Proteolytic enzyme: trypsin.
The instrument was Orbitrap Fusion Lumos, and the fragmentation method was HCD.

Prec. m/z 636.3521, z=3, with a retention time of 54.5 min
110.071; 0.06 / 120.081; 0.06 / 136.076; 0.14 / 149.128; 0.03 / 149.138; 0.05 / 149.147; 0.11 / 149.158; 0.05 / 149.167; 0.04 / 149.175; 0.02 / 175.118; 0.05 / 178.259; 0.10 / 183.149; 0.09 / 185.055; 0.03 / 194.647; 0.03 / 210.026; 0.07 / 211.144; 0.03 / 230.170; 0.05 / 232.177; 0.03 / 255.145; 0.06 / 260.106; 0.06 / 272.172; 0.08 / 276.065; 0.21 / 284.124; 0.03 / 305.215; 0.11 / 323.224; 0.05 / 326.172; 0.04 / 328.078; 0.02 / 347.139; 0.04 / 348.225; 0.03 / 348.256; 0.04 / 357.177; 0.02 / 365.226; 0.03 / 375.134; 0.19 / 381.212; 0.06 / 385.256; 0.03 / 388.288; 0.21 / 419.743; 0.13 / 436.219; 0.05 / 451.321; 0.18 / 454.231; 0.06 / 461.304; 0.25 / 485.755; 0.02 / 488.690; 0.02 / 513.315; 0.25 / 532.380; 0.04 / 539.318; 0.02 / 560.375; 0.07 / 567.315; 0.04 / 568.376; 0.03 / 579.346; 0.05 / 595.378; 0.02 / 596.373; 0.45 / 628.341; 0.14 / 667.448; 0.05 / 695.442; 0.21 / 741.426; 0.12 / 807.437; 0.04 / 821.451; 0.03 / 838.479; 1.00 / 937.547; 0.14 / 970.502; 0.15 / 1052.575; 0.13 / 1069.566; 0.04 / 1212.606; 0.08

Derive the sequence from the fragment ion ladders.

Charge 3+ and m/z 636.3521 put the neutral mass of the precursor at 1906.034 Da.

Stepping through the y ions from the C-terminus, beginning from water plus a proton (19.018):
y1 175.118: +156.100 = R
y2 272.172: +97.054 = P
y3 385.256: +113.084 = L/I
y4 513.315: +128.059 = Q
y5 628.341: +115.026 = D
y6 741.426: +113.085 = L/I
y7 838.479: +97.053 = P
y8 937.547: +99.068 = V
y9 1052.575: +115.028 = D
y10 1212.606: +160.031 = C(+57.02)
The gap from the last y ion to the whole peptide (MH+) is 694.44, which corresponds to an open gap

b series, N-terminal end first, starting from the mass of a proton (1.007):
b2 596.373: +595.366 = possibly K(+304.21) + Y
b3 695.442: +99.069 = V
b5 970.502: +275.060 = possibly C(+57.02) + D
b6 1069.566: +99.064 = V

From these steps alone: [595.366 Da]VC[Carbamidomethyl]DVPLDQLPR. I and L are not distinguished.

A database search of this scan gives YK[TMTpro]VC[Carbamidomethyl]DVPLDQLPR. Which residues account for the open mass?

595.366 = YK[TMTpro] (calculated 595.365)
Whole peptide: calculated 1906.031 Da, measured 1906.034.

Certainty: 0.99
Assigned peaks:
838.479 y7
596.373 b2
513.315 y4
276.065 internal C[Carbamidomethyl]D
695.442 b3
375.134 internal VC[Carbamidomethyl]D
970.502 b5
136.076 imm Y
937.547 y8
628.341 y5
1052.575 y9
419.743 y7++
741.426 y6
305.215 whole tag
183.149 internal PL-CO
272.172 y2
1212.606 y10
260.106 internal VC[Carbamidomethyl]
454.231 internal PLDQ
255.145 y2-NH3
579.346 b2-NH3
667.448 a3
175.118 y1
1069.566 b6
807.437 internal K[TMTpro]VC[Carbamidomethyl]D
567.315 internal PLDQL
326.172 internal PLD
532.380 internal K[TMTpro]V
211.144 internal PL
385.256 y3
568.376 a2
821.451 y7-NH3
348.225 b3++
485.755 b5++
357.177 internal LDQ